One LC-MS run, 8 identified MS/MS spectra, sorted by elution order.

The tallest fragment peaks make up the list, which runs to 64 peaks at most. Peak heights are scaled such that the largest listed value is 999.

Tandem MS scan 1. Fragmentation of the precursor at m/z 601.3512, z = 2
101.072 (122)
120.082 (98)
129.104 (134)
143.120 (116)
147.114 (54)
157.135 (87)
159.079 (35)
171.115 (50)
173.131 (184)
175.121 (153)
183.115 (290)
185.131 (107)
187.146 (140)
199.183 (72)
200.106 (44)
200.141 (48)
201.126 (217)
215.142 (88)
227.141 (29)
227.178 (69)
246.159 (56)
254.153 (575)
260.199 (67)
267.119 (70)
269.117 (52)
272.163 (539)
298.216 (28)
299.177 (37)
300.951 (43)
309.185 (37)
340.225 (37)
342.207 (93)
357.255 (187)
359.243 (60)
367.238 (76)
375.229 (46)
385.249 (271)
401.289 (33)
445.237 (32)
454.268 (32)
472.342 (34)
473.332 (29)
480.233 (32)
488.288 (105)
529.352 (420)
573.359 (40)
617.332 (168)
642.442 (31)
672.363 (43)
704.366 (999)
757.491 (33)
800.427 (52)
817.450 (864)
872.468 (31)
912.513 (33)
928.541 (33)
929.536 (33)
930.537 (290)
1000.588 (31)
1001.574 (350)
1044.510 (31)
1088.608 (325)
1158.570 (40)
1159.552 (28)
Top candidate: ISALLSEEIAR
Probability correct: 99%
Calculated monoisotopic mass: 1200.6714 Da; Explained intensity: 72%; Bonds covered: 10 of 10; Precursor neutral mass: 1200.688 Da; Order not fixed by the main ion series: none
Fragment matches: 157.135 (int AL-CO) | 159.079 (int SA) | 173.131 (a2+) | 175.121 (y1+) | 183.115 (b2-H2O+) | 185.131 (int AL) | 199.183 (int LL-CO) | 201.126 (b2+) | 227.178 (int LL) | 246.159 (y2+) | 254.153 (b3-H2O+) | 272.163 (b3+) | 298.216 (int ALL) | 357.255 (a4+) | 359.243 (y3+) | 367.238 (b4-H2O+) | 385.249 (b4+) | 488.288 (y4+) | 617.332 (y5+) | 704.366 (y6+) | 800.427 (y7-NH3+) | 817.450 (y7+) | 930.537 (y8+) | 1001.574 (y9+) | 1088.608 (y10+)
Likely co-fragmented peptide: KTLEEAQAGDNIGALLR (3+), giving 401.289 (y3+) | 529.352 (y5+) | 642.442 (y6+) | 672.363 (b6+)

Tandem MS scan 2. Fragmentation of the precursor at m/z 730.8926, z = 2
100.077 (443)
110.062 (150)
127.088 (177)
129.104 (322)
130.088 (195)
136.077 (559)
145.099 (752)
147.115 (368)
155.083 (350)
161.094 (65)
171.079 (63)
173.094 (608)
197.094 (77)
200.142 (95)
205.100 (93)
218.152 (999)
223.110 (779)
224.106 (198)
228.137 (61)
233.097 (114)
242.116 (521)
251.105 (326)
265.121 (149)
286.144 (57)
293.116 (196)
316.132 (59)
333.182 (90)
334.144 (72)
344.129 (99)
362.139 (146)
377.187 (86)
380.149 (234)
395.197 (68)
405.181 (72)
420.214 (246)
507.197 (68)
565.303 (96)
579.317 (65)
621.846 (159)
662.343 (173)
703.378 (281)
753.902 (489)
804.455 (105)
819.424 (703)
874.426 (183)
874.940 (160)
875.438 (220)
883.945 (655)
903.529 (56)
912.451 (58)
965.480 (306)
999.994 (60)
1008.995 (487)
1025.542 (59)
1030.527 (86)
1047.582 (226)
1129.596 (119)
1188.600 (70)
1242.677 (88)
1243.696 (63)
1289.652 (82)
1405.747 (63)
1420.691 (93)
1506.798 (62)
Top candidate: ADVQGSVEALSGSLK
Probability correct: 90%
Calculated monoisotopic mass: 1459.7518 Da; Explained intensity: 10%; Bonds covered: 5 of 14; Precursor neutral mass: 1459.771 Da; Order not fixed by the main ion series: A1-V3, G5-S6, E8-L14
Fragment matches: 129.104 (y1-H2O+) | 130.088 (y1-NH3+) | 147.115 (y1+) | 286.144 (b3+) | 579.317 (y12-H2O++) | 804.455 (y8+) | 903.529 (y9+) | 1047.582 (y11+)
Likely co-fragmented peptide: ATSYEMTYIVRPDLESDAK (3+), giving 173.094 (b2+) | 218.152 (y2+) | 333.182 (y3+) | 420.214 (y4+) | 662.343 (y6+) | 874.426 (y8+) | 1030.527 (y9+) | 1129.596 (y10+) | 1242.677 (y11+) | 1405.747 (y12+) | 1506.798 (y13+)

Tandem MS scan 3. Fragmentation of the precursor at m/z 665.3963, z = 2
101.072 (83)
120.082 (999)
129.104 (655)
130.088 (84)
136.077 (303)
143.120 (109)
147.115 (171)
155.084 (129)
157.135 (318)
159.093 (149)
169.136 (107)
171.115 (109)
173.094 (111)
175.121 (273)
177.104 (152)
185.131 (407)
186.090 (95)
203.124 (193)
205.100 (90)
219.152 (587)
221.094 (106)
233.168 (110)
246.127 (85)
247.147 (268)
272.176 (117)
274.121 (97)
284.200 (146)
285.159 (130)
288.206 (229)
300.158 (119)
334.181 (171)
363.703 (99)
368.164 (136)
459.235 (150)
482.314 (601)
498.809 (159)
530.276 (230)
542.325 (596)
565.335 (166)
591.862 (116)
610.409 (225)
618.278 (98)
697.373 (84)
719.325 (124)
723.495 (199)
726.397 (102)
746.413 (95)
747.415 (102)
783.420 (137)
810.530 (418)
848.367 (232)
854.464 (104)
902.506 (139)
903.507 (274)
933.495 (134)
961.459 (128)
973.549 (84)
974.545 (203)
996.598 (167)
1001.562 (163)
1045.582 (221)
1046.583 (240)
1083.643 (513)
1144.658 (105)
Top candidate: FVSWSLKPLPR
Probability correct: 99%
Calculated monoisotopic mass: 1328.7605 Da; Explained intensity: 42%; Bonds covered: 9 of 10; Precursor neutral mass: 1328.778 Da; Order not fixed by the main ion series: P8-L9
Fragment matches: 120.082 (imm(F)) | 159.093 (imm(W)) | 175.121 (y1+) | 219.152 (a2+) | 246.127 (int SW-CO) | 247.147 (b2+) | 272.176 (y2+) | 274.121 (int SW) | 334.181 (b3+) | 482.314 (y4+) | 498.809 (y8++) | 542.325 (y9++) | 591.862 (y10++) | 610.409 (y5+) | 723.495 (y6+) | 810.530 (y7+) | 1083.643 (y9+)
Likely co-fragmented peptide: AIVAAGVEEVTIR (2+), giving 185.131 (b2+) | 284.200 (b3+) | 288.206 (y2+) | 746.413 (y6+) | 902.506 (y8+) | 973.549 (y9+)

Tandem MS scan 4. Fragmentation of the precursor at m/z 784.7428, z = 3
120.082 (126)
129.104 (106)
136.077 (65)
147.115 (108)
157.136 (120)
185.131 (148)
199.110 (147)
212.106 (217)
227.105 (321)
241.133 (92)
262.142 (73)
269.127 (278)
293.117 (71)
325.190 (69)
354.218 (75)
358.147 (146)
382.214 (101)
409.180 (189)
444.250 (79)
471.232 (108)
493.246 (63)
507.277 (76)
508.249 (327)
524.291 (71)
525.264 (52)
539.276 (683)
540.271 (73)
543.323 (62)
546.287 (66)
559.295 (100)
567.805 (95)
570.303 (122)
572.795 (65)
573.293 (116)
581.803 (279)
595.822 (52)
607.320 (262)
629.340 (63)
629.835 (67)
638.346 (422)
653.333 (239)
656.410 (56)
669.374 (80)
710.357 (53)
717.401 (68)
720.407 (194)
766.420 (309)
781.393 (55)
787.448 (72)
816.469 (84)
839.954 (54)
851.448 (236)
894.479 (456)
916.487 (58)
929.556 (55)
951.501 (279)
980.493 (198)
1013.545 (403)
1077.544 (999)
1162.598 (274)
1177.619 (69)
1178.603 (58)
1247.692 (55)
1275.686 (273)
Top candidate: IATTHEIQGPNLPEMLVVM[+15.9949]DK
Probability correct: 99%
Calculated monoisotopic mass: 2351.1865 Da; Explained intensity: 87%; Bonds covered: 16 of 20; Precursor neutral mass: 2351.207 Da; Order not fixed by the main ion series: I1-A2, T3-H5, P10-N11
Fragment matches: 129.104 (y1-H2O+) | 147.115 (y1+) | 157.136 (a2+) | 185.131 (b2+) | 199.110 (int PE-CO) | 212.106 (int PN) | 227.105 (int PE) | 262.142 (y2+) | 269.127 (int GPN) | 325.190 (int PNL) | 358.147 (int PEM) | 382.214 (int GPNL) | 409.180 (y3+) | 444.250 (y4-CH4SO+) | 471.232 (int LPEM) | 507.277 (y9-CH4SO++) | 508.249 (y4+) | 524.291 (b5+) | 539.276 (y9++) | 543.323 (y5-CH4SO+) | 570.303 (int PEMLV) | 572.795 (b11-H2O++) | 573.293 (b11-NH3++) | 581.803 (b11++) | 595.822 (y10++) | 607.320 (y5+) | 629.340 (b12-H2O++) | 629.835 (b12-NH3++) | 638.346 (b12++) | 653.333 (b6+) | 656.410 (y6-CH4SO+) | 669.374 (int PEMLVV) | 720.407 (y6+) | 766.420 (b7+) | 787.448 (y7-CH4SO+) | 851.448 (y7+) | 894.479 (b8+) | 916.487 (y8-CH4SO+) | 951.501 (b9+) | 980.493 (y8+) | 1013.545 (y9-CH4SO+) | 1077.544 (y9+) | 1162.598 (b11+) | 1247.692 (a12+) | 1275.686 (b12+)

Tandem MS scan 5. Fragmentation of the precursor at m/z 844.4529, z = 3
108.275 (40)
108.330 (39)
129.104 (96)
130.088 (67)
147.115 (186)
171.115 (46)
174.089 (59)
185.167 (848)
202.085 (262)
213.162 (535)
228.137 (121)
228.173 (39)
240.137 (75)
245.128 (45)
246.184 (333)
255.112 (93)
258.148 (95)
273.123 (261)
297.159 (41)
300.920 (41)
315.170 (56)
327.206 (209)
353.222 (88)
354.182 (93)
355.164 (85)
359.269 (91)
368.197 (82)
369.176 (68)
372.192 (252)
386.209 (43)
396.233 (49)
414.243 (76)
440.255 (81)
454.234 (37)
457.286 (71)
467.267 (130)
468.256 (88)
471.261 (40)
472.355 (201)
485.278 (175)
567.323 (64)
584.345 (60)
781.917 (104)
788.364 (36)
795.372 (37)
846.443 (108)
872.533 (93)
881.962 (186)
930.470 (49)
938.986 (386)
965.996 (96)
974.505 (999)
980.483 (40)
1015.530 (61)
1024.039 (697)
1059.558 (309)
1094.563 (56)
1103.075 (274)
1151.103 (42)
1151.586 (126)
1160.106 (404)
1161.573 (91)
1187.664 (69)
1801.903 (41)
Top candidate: VLNSAVANAENNFSLDREDLIVK
Probability correct: 99%
Calculated monoisotopic mass: 2530.3027 Da; Explained intensity: 89%; Bonds covered: 14 of 22; Precursor neutral mass: 2530.337 Da; Order not fixed by the main ion series: V1-L2, N11-D16, R17-D19
Fragment matches: 129.104 (y1-H2O+) | 130.088 (y1-NH3+) | 147.115 (y1+) | 171.115 (int AV) | 174.089 (int NS-CO) | 185.167 (a2+) | 202.085 (int NS) | 213.162 (b2+) | 228.137 (int LN) | 228.173 (y2-H2O+) | 240.137 (int SAV-H2O) | 246.184 (y2+) | 255.112 (int NSA-H2O) | 258.148 (int SAV) | 273.123 (int NSA) | 297.159 (int LNS-H2O) | 315.170 (int LNS) | 327.206 (b3+) | 359.269 (y3+) | 372.192 (int NSAV) | 386.209 (int LNSA) | 396.233 (b4-H2O+) | 414.243 (b4+) | 457.286 (a5+) | 467.267 (b5-H2O+) | 468.256 (b5-NH3+) | 472.355 (y4+) | 485.278 (b5+) | 567.323 (b6-NH3+) | 584.345 (b6+) | 781.917 (y13++) | 846.443 (y14++) | 872.533 (y7+) | 881.962 (y15++) | 930.470 (y16-NH3++) | 938.986 (y16++) | 965.996 (y17-NH3++) | 974.505 (y17++) | 1015.530 (y18-NH3++) | 1024.039 (y18++) | 1059.558 (y19++) | 1094.563 (y20-NH3++) | 1103.075 (y20++) | 1151.586 (y21-NH3++) | 1160.106 (y21++)

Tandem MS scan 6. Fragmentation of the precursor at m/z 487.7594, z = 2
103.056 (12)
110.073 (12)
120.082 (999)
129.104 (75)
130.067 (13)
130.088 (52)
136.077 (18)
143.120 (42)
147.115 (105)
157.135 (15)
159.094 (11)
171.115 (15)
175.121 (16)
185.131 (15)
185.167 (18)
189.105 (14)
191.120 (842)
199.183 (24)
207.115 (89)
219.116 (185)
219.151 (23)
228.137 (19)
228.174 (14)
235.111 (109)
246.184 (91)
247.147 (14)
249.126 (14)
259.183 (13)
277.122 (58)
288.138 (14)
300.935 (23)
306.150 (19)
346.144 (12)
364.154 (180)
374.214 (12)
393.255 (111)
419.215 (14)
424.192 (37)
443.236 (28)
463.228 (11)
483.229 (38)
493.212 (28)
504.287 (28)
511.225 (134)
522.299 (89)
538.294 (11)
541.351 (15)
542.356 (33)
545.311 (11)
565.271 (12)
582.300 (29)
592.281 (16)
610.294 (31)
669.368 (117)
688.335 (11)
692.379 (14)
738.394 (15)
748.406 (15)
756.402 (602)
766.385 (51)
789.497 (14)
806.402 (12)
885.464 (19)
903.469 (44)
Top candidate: AFSFEFVK
Probability correct: 99%
Calculated monoisotopic mass: 973.4909 Da; Explained intensity: 86%; Bonds covered: 7 of 7; Precursor neutral mass: 973.504 Da; Order not fixed by the main ion series: none
Fragment matches: 120.082 (imm(F)) | 129.104 (y1-H2O+) | 130.088 (y1-NH3+) | 147.115 (y1+) | 191.120 (a2+) | 207.115 (int FS-CO) | 219.116 (b2+) | 219.151 (int FV-CO) | 228.174 (y2-H2O+) | 235.111 (int FS) | 246.184 (y2+) | 247.147 (int FV) | 249.126 (int FE-CO) | 277.122 (int FE) | 288.138 (b3-H2O+) | 306.150 (b3+) | 346.144 (int SFE-H2O) | 364.154 (int SFE) | 393.255 (y3+) | 424.192 (int FEF) | 443.236 (y7-H2O++) | 504.287 (y4-H2O+) | 511.225 (int FSFE) | 522.299 (y4+) | 669.368 (y5+) | 738.394 (y6-H2O+) | 756.402 (y6+) | 885.464 (y7-H2O+) | 903.469 (y7+)

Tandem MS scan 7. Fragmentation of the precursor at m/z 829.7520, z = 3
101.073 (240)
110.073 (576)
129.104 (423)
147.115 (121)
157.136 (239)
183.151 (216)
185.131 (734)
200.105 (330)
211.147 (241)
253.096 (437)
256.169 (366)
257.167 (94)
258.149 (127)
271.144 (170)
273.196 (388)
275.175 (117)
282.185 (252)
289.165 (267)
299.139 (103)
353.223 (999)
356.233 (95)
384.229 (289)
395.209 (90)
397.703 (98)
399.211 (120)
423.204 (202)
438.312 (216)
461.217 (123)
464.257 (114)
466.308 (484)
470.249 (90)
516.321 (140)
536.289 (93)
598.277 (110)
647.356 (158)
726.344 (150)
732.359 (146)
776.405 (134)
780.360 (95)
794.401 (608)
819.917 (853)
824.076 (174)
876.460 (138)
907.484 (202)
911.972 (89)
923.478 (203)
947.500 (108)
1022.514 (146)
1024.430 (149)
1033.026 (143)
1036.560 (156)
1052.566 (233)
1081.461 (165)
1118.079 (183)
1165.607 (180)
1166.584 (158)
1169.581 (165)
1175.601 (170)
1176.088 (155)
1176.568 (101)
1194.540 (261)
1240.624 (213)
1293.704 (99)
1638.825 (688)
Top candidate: HDGILEDEDGIKELFMELQQK
Probability correct: 99%
Calculated monoisotopic mass: 2486.1999 Da; Explained intensity: 34%; Bonds covered: 15 of 20; Precursor neutral mass: 2486.234 Da; Order not fixed by the main ion series: G3-I4, E6-D7, E8-D9, M16-E17, L18-Q19
Fragment matches: 101.073 (imm(Q)) | 110.073 (imm(H)) | 129.104 (y1-H2O+) | 147.115 (y1+) | 253.096 (b2+) | 258.149 (y2-NH3+) | 275.175 (y2+) | 395.209 (a4+) | 423.204 (b4+) | 516.321 (y4+) | 536.289 (b5+) | 647.356 (y10++) | 726.344 (b13++) | 776.405 (y6+) | 780.360 (b7+) | 824.076 (parent-NH3+++) | 923.478 (y7+) | 1024.430 (b9+) | 1033.026 (y17++) | 1036.560 (y8+) | 1081.461 (b10+) | 1118.079 (y19++) | 1165.607 (y9+) | 1166.584 (y20-H2O++) | 1175.601 (y20++) | 1194.540 (b11+) | 1293.704 (y10+)

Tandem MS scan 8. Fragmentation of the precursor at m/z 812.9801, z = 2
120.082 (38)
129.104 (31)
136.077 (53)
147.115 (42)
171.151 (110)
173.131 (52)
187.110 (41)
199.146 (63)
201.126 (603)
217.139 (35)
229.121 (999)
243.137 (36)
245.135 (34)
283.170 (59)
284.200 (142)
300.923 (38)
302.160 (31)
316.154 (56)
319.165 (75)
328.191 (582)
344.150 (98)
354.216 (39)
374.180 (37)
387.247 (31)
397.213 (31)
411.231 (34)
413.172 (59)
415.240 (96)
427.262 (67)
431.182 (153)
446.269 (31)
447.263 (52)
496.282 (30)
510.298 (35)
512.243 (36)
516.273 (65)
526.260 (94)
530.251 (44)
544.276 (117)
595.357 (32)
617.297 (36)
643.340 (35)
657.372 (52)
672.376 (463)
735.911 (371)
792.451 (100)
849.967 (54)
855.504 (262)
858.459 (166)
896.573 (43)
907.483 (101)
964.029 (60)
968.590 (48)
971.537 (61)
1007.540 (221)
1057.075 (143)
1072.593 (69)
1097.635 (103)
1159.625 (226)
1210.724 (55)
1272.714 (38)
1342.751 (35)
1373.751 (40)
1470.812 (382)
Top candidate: LGIMIEIPAAAVLADK
Probability correct: 90%
Calculated monoisotopic mass: 1623.9270 Da; Explained intensity: 13%; Bonds covered: 7 of 15; Precursor neutral mass: 1623.946 Da; Order not fixed by the main ion series: L1-I3, P8-V12, L13-D15
Fragment matches: 129.104 (y1-H2O+) | 147.115 (y1+) | 284.200 (b3+) | 316.154 (y3-NH3+) | 387.247 (a4+) | 415.240 (b4+) | 446.269 (y4+) | 657.372 (b6+) | 855.504 (y9+) | 968.590 (y10+) | 1097.635 (y11+) | 1210.724 (y12+)

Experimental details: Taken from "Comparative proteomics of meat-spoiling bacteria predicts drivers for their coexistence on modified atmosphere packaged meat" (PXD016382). Experimental condition: material: bacterial cells; medium: meat simulation medium; time: exponential growth phase. Protein digestion was performed with trypsin. Which instrument and fragmentation? Q Exactive HF-X and HCD.